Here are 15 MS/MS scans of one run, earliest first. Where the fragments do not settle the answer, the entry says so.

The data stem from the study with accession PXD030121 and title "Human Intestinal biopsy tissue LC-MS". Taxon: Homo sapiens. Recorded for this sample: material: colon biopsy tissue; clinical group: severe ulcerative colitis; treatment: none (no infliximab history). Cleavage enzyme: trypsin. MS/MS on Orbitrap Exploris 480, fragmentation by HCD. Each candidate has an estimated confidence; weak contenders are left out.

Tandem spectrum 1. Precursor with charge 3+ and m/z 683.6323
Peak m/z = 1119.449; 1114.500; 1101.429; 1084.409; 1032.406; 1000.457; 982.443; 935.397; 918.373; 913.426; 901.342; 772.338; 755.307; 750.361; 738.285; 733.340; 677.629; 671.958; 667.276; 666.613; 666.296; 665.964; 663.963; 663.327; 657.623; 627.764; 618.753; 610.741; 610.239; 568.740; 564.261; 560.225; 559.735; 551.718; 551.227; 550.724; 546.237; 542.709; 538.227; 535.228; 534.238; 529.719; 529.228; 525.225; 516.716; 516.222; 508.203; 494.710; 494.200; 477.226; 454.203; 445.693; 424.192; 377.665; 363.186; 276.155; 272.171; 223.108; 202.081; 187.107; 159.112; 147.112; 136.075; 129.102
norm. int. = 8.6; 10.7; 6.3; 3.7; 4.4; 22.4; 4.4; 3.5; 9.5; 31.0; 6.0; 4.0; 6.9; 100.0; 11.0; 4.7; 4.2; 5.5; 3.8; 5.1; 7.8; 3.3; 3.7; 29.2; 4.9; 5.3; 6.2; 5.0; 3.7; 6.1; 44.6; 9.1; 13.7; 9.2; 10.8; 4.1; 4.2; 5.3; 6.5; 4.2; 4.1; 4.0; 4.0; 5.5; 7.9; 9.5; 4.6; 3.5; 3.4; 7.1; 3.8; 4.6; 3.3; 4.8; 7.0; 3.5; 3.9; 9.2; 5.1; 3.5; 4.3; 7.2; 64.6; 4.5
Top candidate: QDK(+43.01)HYGYNSYSVSNSEK
Confidence: 90%
Cleavages seen: 11 of 16 | Precursor neutral mass: 2047.875 Da
Peaks accounted for: 750.361 is y(7), 136.075 is imm(Y), 564.261 is y(5), 913.426 is y(8), 663.327 is y(6), 1000.457 is y(9), 559.735 is b(9)-H2O++, 1114.500 is y(10), 516.222 is b(8)-H2O++, 918.373 is b(7)-NH3, 560.225 is b(9)-NH3++, 1119.449 is b(9)-NH3, 516.716 is b(8)-NH3++, 147.112 is y(1), 477.226 is y(4), 363.186 is y(3), 755.307 is b(6)-NH3, 568.740 is b(9)++, 525.225 is b(8)++, 202.081 is NS internal, 377.665 is b(6)-H2O++, 733.340 is y(7)-NH3, 129.102 is y(1)-H2O, 1032.406 is b(8)-NH3, 982.443 is y(9)-H2O, 159.112 is SV-CO internal, 677.629 is p-H2O+++, 535.228 is b(4)-NH3, 534.238 is b(4)-H2O, 772.338 is b(6), 187.107 is SV internal, 935.397 is b(7), 276.155 is y(2), 424.192 is DK(+43.01)H internal

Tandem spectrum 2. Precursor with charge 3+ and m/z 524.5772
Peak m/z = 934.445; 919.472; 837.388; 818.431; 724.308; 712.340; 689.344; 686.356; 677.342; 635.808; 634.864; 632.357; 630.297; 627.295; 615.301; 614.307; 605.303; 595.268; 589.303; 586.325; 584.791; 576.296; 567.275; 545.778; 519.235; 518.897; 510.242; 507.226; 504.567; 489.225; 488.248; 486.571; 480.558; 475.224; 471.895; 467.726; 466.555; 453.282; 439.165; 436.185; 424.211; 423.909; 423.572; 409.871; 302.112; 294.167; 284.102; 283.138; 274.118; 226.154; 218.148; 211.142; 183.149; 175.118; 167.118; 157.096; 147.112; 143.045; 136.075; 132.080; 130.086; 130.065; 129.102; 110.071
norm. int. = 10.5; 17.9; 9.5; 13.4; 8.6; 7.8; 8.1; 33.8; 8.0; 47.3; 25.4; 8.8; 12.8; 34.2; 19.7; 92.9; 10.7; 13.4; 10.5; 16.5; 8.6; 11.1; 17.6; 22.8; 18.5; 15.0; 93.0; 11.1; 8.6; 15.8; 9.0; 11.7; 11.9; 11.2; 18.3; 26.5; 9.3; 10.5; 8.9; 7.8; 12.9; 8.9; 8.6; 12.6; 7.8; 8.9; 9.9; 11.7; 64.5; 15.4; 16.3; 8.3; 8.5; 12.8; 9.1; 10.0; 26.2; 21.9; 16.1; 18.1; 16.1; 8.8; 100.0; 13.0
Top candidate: DWHRPC(+57.02)LK(+43.01)C(+57.02)EK
Confidence: 65%
Precursor neutral mass: 1570.710 Da
Peaks accounted for: 129.102 is y(1)-H2O, 274.118 is a(2), 635.808 is y(9)++, 627.295 is y(9)-NH3++, 147.112 is y(1), 519.235 is p-NH3+++ M+1, 567.275 is y(8)++, 130.086 is y(1)-NH3, 489.225 is y(7)++, 518.897 is p-NH3+++, 595.268 is b(4), 110.071 is imm(H), 284.102 is b(2)-H2O, 439.165 is b(3), 130.065 is y(2)-NH3++, 436.185 is y(3), 302.112 is b(2)

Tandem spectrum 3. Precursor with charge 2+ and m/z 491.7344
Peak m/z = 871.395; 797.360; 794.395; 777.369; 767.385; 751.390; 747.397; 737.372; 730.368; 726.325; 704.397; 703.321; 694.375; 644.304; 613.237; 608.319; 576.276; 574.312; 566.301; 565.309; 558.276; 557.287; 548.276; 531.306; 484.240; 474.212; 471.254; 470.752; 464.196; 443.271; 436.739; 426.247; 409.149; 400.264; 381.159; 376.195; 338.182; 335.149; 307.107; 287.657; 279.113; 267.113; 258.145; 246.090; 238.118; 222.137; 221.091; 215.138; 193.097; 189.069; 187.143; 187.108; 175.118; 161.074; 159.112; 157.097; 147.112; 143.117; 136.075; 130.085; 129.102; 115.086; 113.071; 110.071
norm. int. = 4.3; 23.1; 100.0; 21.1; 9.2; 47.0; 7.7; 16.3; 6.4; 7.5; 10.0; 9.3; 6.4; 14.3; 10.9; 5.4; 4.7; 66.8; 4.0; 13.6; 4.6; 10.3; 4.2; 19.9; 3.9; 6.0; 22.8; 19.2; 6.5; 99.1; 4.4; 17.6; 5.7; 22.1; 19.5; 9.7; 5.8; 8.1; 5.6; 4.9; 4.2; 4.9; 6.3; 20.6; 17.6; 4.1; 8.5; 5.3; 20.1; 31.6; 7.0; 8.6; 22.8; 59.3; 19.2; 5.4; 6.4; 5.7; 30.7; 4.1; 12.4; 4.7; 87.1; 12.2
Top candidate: GMGYMPK(+43.01)R
Confidence: 90%
Cleavages seen: 5 of 7 | Precursor neutral mass: 981.454 Da
Peaks accounted for: 794.395 is y(6), 443.271 is y(3), 574.312 is y(4), 161.074 is a(2), 189.069 is b(2), 136.075 is imm(Y), 175.118 is y(1), 777.369 is y(6)-NH3, 246.090 is b(3), 193.097 is GY-CO internal, 381.159 is a(4), 426.247 is y(3)-NH3, 737.372 is y(5), 557.287 is y(4)-NH3, 221.091 is GY internal, 409.149 is b(4), 287.657 is y(4)++

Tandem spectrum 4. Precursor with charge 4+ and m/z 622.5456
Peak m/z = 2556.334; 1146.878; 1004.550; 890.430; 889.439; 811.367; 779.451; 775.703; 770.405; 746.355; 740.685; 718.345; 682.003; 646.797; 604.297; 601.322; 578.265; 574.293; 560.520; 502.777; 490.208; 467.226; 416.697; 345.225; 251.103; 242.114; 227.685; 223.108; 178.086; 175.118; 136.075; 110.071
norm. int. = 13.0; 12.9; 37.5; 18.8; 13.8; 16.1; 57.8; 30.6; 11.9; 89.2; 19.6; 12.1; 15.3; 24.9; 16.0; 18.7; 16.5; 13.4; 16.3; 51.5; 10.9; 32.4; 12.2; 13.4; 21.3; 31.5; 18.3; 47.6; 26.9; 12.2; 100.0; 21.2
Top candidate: YSPPHNGLLTDHHESLDNDVAR
Confidence: 90%
Cleavages seen: 8 of 21 | Precursor neutral mass: 2486.153 Da
Peaks accounted for: 136.075 is imm(Y), 746.355 is y(20)+++, 223.108 is a(2), 646.797 is y(11)++, 251.103 is b(2), 110.071 is imm(H), 578.265 is y(10)++, 811.367 is y(14)++, 889.439 is y(8), 345.225 is y(3), 574.293 is y(5), 175.118 is y(1)

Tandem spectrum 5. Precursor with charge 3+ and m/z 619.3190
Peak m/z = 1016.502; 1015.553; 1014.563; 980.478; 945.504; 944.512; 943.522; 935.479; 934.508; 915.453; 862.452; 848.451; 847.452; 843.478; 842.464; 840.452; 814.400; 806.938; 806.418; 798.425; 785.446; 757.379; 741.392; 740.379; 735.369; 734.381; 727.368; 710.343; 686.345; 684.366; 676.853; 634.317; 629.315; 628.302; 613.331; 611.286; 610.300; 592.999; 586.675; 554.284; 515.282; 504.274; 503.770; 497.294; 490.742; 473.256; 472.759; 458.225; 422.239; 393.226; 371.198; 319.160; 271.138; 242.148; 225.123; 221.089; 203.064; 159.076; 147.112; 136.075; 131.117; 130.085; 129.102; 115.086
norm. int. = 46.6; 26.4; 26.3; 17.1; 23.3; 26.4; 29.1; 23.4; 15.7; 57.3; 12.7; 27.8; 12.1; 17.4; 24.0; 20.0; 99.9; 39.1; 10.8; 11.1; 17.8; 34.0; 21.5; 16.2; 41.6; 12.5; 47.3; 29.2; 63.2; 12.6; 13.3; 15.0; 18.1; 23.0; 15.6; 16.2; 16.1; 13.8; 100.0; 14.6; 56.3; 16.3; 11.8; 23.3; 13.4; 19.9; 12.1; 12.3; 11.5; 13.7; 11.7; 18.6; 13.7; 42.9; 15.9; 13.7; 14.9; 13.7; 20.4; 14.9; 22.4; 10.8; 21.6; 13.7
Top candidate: AAQK(+43.01)ADVLTTGAGNPVGDK
Confidence: 90%
Cleavages seen: 12 of 18 | Precursor neutral mass: 1854.935 Da
Peaks accounted for: 814.400 is y(9), 686.345 is y(7), 915.453 is y(10), 515.282 is y(5), 727.368 is b(7), 1016.502 is y(11), 757.379 is y(8), 710.343 is b(7)-NH3, 628.302 is b(6), 129.102 is y(1)-H2O, 147.112 is y(1), 840.452 is b(8), 319.160 is y(3), 629.315 is y(6), 610.300 is b(6)-H2O, 271.138 is b(3), 115.086 is a(2), 159.076 is TG internal, 458.225 is y(10)++, 130.085 is y(1)-NH3

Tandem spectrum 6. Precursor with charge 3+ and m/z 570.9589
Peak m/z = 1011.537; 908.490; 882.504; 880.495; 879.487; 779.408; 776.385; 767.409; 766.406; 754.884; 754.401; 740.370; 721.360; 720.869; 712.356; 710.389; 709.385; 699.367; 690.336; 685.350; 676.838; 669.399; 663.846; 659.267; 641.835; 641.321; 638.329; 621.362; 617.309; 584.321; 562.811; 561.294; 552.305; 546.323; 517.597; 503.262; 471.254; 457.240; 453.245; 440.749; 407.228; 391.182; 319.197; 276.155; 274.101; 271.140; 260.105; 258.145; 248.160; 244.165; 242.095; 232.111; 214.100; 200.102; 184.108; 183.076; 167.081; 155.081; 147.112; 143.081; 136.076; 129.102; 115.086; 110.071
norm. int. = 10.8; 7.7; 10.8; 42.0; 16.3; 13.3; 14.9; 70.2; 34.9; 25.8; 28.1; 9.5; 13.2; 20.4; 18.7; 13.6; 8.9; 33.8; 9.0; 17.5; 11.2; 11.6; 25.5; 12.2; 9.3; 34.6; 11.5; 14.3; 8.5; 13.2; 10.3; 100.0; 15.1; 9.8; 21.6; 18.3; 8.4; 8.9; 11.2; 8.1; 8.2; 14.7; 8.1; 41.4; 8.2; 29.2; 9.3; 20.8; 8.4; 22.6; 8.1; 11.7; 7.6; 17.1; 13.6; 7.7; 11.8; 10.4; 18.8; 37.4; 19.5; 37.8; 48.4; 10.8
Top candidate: no peptide assigned
Precursor neutral mass: 1709.855 Da

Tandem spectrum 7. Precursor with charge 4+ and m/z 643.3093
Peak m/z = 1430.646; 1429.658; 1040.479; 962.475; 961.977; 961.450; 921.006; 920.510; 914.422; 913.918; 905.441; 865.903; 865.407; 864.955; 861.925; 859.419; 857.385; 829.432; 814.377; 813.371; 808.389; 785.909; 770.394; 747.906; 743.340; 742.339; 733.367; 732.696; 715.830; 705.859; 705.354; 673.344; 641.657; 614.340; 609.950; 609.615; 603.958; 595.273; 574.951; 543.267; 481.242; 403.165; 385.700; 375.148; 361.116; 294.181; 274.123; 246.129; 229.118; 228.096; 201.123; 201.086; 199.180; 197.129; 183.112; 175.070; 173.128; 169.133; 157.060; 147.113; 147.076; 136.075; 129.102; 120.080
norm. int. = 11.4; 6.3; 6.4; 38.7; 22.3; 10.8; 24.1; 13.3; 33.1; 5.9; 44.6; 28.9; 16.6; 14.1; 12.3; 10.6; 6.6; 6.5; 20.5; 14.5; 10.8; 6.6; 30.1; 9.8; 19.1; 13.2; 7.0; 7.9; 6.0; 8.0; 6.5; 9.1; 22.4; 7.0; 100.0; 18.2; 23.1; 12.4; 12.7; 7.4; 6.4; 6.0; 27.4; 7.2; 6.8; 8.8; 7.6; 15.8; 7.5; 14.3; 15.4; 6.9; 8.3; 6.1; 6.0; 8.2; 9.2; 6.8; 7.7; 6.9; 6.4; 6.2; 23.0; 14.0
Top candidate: SSAEC(+57.02)ILSGNAAHWSTKPPIC(+57.02)QR
Confidence: 90%
Cleavages seen: 8 of 22 | Precursor neutral mass: 2569.208 Da
Peaks accounted for: 905.441 is y(16)++, 962.475 is y(17)++ M+1, 770.394 is y(6), 385.700 is y(6)++, 603.958 is y(16)+++, 641.657 is y(17)+++, 961.977 is y(17)++, 743.340 is b(7)-H2O, 228.096 is b(3)-H2O, 574.951 is y(15)+++, 861.925 is y(15)++, 673.344 is y(5), 175.070 is b(2), 705.859 is y(11)++ M+1, 732.696 is y(19)+++, 157.060 is b(2)-H2O, 375.148 is b(4), 361.116 is AEC(+57.02) internal, 705.354 is y(11)++, 147.076 is a(2), 403.165 is EC(+57.02)I internal

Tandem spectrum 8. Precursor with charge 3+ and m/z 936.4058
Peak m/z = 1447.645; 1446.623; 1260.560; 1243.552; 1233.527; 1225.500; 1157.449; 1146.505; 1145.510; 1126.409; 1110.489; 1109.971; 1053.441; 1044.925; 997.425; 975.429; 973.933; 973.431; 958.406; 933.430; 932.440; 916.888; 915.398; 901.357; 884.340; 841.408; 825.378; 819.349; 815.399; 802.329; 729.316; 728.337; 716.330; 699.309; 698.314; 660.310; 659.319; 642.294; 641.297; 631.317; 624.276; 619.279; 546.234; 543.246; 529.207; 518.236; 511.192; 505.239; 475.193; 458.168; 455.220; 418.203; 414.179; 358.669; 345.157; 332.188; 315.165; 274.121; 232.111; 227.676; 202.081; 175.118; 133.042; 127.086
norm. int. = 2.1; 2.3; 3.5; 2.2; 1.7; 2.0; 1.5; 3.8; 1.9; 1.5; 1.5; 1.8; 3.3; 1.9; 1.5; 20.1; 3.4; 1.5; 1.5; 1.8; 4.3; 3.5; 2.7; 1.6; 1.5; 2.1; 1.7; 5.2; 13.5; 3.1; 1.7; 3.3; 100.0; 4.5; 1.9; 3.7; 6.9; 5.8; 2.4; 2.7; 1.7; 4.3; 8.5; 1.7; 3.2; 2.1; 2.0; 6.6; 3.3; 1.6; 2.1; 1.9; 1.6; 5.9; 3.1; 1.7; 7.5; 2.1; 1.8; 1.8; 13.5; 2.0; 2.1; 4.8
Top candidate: SNLC(+57.02)ALC(+57.02)IGDEQGENK(+43.01)C(+57.02)VPNSNER
Confidence: 90%
Cleavages seen: 17 of 23 | Precursor neutral mass: 2806.196 Da
Peaks accounted for: 716.330 is y(6), 975.429 is y(8), 202.081 is b(2), 815.399 is y(7), 546.234 is b(5), 315.165 is b(3), 659.319 is b(6), 505.239 is y(4), 358.669 is y(6)++, 642.294 is b(6)-NH3, 819.349 is b(7), 699.309 is y(6)-NH3, 932.440 is b(8), 619.279 is y(5), 916.888 is b(16)++, 1260.560 is y(10), 475.193 is b(4), 529.207 is b(5)-NH3, 802.329 is b(7)-NH3, 345.157 is LC(+57.02)A internal, 631.317 is a(6), 915.398 is b(8)-NH3, 641.297 is b(6)-H2O, 1446.623 is y(12), 1243.552 is y(10)-NH3, 133.042 is imm(C(cam)), 274.121 is LC(+57.02) internal, 518.236 is a(5), 175.118 is y(1), 418.203 is y(3), 698.314 is y(6)-H2O, 1233.527 is b(11), 901.357 is y(15)-NH3++, 458.168 is b(4)-NH3, 958.406 is y(8)-NH3

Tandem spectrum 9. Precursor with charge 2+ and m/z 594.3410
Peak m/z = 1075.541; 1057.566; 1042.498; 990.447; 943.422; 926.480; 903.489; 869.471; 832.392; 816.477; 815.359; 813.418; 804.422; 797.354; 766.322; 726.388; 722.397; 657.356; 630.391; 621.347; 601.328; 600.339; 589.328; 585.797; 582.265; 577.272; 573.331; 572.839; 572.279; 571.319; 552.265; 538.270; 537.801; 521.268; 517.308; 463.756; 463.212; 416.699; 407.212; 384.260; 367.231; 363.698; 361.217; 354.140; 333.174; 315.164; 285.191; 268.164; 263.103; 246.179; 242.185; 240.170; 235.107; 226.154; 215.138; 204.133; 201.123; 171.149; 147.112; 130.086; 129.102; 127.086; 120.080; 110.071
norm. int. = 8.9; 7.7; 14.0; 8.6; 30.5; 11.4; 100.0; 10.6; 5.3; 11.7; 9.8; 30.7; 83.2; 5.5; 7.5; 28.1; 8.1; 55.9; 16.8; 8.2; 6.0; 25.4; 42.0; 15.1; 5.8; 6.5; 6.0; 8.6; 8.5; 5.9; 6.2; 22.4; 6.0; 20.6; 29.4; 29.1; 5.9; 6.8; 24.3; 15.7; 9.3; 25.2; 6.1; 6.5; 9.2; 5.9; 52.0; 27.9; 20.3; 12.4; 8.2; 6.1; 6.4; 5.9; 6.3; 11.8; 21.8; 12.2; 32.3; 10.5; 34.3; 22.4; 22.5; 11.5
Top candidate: IK(+43.01)VFGPGIEGK
Confidence: 90%
Cleavages seen: 8 of 10 | Precursor neutral mass: 1186.667 Da
Peaks accounted for: 903.489 is y(9), 804.422 is y(8), 657.356 is y(7), 285.191 is b(2), 129.102 is y(1)-H2O, 147.112 is y(1), 268.164 is b(2)-NH3, 600.339 is y(6), 120.080 is imm(F), 384.260 is b(3), 204.133 is y(2), 130.086 is y(1)-NH3, 367.231 is b(3)-NH3, 333.174 is y(3), 1057.566 is y(10)-NH3, 537.801 is y(10)++, 315.164 is y(3)-H2O, 571.319 is b(5)-NH3

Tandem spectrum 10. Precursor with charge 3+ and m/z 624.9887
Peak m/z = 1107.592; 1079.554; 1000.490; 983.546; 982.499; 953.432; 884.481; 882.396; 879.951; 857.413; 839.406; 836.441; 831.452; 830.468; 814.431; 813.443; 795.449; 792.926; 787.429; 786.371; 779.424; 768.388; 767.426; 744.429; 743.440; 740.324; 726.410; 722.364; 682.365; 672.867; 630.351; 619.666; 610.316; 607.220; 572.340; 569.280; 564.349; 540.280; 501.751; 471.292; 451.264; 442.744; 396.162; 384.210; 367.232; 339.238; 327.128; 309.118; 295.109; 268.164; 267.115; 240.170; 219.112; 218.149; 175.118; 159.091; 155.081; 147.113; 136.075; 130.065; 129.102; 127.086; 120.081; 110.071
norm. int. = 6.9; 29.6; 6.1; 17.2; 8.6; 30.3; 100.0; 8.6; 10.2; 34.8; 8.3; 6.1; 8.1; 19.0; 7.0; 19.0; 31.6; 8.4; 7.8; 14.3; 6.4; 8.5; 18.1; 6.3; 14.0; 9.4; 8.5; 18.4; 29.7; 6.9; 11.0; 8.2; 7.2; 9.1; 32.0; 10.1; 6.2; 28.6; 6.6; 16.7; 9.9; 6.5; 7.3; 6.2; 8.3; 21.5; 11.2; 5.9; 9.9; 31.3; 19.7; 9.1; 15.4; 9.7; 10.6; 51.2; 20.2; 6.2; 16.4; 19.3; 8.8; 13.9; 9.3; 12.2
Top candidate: EFHTTGLAWSK(+43.01)TGPVAK
Confidence: 90%
Cleavages seen: 8 of 16 | Precursor neutral mass: 1871.944 Da
Peaks accounted for: 159.091 is imm(W), 857.413 is b(8), 572.340 is y(6), 268.164 is PVA internal, 830.468 is y(8), 813.443 is y(8)-NH3, 471.292 is y(5), 786.371 is b(7), 743.440 is y(7), 110.071 is imm(H), 218.149 is y(2), 120.081 is imm(F), 129.102 is y(1)-H2O, 726.410 is y(7)-NH3, 839.406 is b(8)-H2O, 396.162 is b(3)-H2O, 147.113 is y(1)

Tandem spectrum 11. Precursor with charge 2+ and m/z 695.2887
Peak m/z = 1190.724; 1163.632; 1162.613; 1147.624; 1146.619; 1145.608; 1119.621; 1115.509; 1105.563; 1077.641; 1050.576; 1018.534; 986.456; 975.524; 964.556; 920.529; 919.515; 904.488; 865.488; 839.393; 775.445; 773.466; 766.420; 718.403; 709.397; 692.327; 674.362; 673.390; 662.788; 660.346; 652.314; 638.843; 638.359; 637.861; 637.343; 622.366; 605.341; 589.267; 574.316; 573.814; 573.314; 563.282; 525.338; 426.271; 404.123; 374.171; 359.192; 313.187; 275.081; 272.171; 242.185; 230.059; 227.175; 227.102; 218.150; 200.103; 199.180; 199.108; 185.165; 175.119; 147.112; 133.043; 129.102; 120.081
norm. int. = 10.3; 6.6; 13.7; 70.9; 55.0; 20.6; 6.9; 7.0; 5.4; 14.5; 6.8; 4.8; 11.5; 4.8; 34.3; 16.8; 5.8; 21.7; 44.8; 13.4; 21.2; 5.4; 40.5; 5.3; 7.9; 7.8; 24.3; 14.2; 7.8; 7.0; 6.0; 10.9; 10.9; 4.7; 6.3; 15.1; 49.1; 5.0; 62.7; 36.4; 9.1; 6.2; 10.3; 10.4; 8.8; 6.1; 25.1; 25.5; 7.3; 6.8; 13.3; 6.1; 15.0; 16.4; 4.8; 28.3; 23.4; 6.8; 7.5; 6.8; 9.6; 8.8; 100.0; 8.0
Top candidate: C(+57.02)NEFFEGFPDK
Confidence: 90%
Cleavages seen: 7 of 10 | Precursor neutral mass: 1388.563 Da
Peaks accounted for: 129.102 is y(1)-H2O, 359.192 is y(3), 839.393 is y(7), 986.456 is y(8), 147.112 is y(1), 133.043 is a(1), 404.123 is b(3), 120.081 is imm(F), 692.327 is y(6), 275.081 is b(2), 1115.509 is y(9), 563.282 is y(5)

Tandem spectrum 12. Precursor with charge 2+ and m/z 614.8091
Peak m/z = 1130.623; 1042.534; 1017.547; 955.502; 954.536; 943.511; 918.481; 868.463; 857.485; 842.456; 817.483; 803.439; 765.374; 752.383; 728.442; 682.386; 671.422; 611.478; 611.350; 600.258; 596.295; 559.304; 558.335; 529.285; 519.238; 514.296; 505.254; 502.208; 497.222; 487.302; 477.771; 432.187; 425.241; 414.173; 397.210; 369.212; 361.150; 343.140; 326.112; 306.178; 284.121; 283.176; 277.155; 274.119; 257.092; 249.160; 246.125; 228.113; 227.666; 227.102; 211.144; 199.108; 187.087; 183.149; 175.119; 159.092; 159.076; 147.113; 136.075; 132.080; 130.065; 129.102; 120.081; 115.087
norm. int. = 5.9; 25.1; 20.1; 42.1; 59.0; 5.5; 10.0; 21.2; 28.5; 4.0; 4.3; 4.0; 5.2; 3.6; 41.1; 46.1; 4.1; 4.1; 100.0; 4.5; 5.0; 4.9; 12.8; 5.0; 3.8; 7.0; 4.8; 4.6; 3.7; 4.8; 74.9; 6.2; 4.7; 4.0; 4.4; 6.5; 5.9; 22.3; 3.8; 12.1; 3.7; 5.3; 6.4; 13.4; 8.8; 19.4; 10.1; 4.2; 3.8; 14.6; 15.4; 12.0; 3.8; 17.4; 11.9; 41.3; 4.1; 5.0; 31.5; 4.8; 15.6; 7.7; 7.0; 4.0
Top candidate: WSSWAPPLER
Confidence: 99%
Cleavages seen: 7 of 9 | Precursor neutral mass: 1227.604 Da
Peaks accounted for: 611.350 is y(5), 682.386 is y(6), 955.502 is y(8), 159.092 is imm(W), 1042.534 is y(9), 343.140 is b(3)-H2O, 868.463 is y(7), 274.119 is b(2), 306.178 is y(5)++, 175.119 is y(1), 246.125 is a(2), 514.296 is y(4), 432.187 is SSWA internal, 361.150 is b(3), 600.258 is b(5)-H2O

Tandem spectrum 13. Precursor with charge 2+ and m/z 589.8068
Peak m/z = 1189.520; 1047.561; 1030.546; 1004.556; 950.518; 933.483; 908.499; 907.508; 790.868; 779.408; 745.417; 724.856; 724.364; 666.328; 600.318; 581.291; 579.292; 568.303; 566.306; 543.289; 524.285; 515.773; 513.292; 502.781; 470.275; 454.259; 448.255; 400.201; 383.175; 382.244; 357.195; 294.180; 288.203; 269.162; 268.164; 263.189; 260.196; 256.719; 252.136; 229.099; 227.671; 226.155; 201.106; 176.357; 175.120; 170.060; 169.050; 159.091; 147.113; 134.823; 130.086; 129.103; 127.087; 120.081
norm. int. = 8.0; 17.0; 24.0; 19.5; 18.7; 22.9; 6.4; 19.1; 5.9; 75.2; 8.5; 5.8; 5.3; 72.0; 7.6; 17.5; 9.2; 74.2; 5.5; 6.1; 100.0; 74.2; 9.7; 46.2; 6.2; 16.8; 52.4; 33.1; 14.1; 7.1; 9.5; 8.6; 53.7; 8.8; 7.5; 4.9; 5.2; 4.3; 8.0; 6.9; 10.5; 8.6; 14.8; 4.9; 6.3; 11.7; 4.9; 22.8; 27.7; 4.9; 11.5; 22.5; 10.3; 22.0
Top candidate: MPK(+43.01)ISMPGFK
Confidence: 80%
Also possible: (+43.01)-MPKISMPGFK (prob. 5%)
Precursor neutral mass: 1177.599 Da
Peaks accounted for, taking the likeliest candidate: 524.285 is y(9)++, 779.408 is y(7), 515.773 is y(9)-NH3++, 666.328 is y(6), 448.255 is y(4), 400.201 is b(3), 147.113 is y(1), 1030.546 is y(9)-NH3, 933.483 is y(8)-NH3, 129.103 is y(1)-H2O, 120.081 is imm(F), 950.518 is y(8), 581.291 is p-NH3++, 1047.561 is y(9), 201.106 is a(2), 383.175 is b(3)-NH3, 130.086 is y(1)-NH3, 513.292 is b(4), 579.292 is y(5), 269.162 is PK(+43.01) internal, 294.180 is y(2), 600.318 is b(5), 382.244 is PK(+43.01)I internal, 229.099 is b(2)

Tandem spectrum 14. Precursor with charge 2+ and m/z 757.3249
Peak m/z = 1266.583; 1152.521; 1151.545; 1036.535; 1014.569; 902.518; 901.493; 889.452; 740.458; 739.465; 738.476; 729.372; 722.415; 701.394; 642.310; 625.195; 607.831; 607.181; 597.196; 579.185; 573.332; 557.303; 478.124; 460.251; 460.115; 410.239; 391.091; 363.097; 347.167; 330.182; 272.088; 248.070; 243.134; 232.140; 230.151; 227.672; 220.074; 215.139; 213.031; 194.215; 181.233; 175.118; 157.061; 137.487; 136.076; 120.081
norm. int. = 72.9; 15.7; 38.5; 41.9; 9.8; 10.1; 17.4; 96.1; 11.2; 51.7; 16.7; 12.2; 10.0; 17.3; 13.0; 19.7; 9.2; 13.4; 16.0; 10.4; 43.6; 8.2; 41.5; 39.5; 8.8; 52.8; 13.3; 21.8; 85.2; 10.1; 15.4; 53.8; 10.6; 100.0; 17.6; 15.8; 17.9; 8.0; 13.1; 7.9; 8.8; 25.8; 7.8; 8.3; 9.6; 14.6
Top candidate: SC(+57.02)DDFMGQLLN(+0.98)GR
Confidence: 99%
Cleavages seen: 10 of 12 | Precursor neutral mass: 1512.635 Da
Peaks accounted for: 232.140 is y(2), 889.452 is y(8), 347.167 is y(3), 1266.583 is y(11), 248.070 is b(2), 573.332 is y(5), 1036.535 is y(9), 478.124 is b(4), 460.251 is y(4), 1151.545 is y(10), 175.118 is y(1), 363.097 is b(3), 625.195 is b(5), 220.074 is a(2), 701.394 is y(6), 597.196 is a(5), 120.081 is imm(F), 607.181 is b(5)-H2O, 391.091 is C(+57.02)DD internal, 460.115 is b(4)-H2O

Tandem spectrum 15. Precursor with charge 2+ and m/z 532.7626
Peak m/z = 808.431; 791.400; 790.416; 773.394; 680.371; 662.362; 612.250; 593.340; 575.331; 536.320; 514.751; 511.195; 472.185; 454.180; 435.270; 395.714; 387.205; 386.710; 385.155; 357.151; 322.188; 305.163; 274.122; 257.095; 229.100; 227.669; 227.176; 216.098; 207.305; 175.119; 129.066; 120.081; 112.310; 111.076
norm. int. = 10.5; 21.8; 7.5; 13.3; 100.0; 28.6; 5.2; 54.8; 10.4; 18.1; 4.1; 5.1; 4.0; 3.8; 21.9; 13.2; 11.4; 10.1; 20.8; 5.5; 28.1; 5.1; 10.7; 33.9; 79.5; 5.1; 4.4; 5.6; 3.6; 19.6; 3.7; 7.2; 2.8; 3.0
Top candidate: C(+39.99)LQSGTLFR
Confidence: 75%
Precursor neutral mass: 1063.511 Da
Peaks accounted for: 680.371 is y(6), 229.100 is a(2), 593.340 is y(5), 257.095 is b(2), 662.362 is y(6)-H2O, 322.188 is y(2), 435.270 is y(3), 791.400 is y(7)-NH3, 385.155 is b(3), 175.119 is y(1), 536.320 is y(4), 395.714 is y(7)-H2O++, 808.431 is y(7), 575.331 is y(5)-H2O, 790.416 is y(7)-H2O, 120.081 is imm(F), 216.098 is QS internal, 612.250 is b(6)-H2O, 305.163 is y(2)-NH3, 511.195 is b(5)-H2O, 472.185 is b(4), 454.180 is b(4)-H2O